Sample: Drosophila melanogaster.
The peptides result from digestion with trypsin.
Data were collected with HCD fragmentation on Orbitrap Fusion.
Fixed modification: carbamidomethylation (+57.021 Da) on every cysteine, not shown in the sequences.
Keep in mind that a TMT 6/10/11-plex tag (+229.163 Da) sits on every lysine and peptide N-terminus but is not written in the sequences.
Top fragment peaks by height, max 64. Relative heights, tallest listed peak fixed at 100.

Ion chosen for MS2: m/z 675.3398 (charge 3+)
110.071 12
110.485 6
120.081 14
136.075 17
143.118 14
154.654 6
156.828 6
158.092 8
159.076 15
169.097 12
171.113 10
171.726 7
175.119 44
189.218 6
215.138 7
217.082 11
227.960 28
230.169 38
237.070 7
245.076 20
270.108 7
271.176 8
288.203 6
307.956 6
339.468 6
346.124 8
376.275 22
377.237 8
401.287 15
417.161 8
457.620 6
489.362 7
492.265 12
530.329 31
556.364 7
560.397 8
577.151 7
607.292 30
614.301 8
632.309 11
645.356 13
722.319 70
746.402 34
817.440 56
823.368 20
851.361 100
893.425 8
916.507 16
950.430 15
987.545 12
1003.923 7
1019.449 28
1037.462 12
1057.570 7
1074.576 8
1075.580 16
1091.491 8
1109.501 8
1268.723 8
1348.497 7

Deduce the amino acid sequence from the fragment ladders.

The neutral mass of the precursor (m/z 675.3398, 3+) is 2022.998 Da.

y ladder as read from the C-terminus, with water plus a proton (19.018) as the base:
y1 175.119: +156.101 = R
y2 288.203: +113.084 = L/I
y3 401.287: +113.084 = L/I
y4 530.329: +129.042 = E
y5 645.356: +115.027 = D
y6 746.402: +101.046 = T
y7 817.440: +71.038 = A
y8 916.507: +99.067 = V
y9 987.545: +71.038 = A
y10 1074.576: +87.031 = S
Step from the final y ion to the whole peptide (MH+): 949.43 = an open gap

b-ion ladder, read starting at the N-terminus, from a single proton (1.007):
b1 377.237: +376.230 = F with the terminal +229.16
b2 492.265: +115.028 = D
b3 607.292: +115.027 = D
b4 722.319: +115.027 = D
b5 851.361: +129.042 = E
b6 950.430: +99.069 = V
b7 1037.462: +87.032 = S

Record: peptide FDDDEVSAVATDEILR, matched; mass 2022.995 Da, calculated. The steps do not tell L from I, so the letters chosen there are not shown by the ladders.

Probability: 99%
Annotated peaks:
* 120.081 = Imm-F
* 143.118 = int. AV-CO
* 158.092 = y1-NH3
* 159.076 = int. SA
* 171.113 = int. AV
* 175.119 = y1
* 217.082 = int. TD
* 230.169 = intact tag
* 245.076 = int. DE
* 271.176 = y2-NH3
* 288.203 = y2
* 346.124 = int. TDE
* 377.237 = b1
* 401.287 = y3
* 417.161 = int. ATDE
* 492.265 = b2
* 530.329 = y4
* 607.292 = b3
* 645.356 = y5
* 722.319 = b4
* 746.402 = y6
* 817.440 = y7
* 823.368 = a5
* 851.361 = b5
* 916.507 = y8
* 950.430 = b6
* 987.545 = y9
* 1019.449 = b7-H2O
* 1037.462 = b7
* 1074.576 = y10